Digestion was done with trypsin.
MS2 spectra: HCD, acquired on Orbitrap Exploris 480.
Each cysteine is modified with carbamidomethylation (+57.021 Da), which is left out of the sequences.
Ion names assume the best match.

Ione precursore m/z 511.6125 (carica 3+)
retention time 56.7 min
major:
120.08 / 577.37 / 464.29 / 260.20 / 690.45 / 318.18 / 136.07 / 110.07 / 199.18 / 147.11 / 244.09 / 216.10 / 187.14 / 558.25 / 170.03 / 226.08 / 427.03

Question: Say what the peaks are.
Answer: 147.11 (y1) | 260.20 (y2) | 464.29 (y4) | 577.37 (y5) | 690.45 (y6) | 244.09 (b2) | 558.25 (b5) | 226.08 (b2-18) | 216.10 (a2) | 318.18 (int LGF) | 120.08 (imm F)

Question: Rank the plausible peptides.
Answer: NESNLGDLLLGFLK (very high)

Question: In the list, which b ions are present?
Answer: b2 and b5.

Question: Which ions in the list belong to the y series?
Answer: y1, y2, y4, y5 and y6.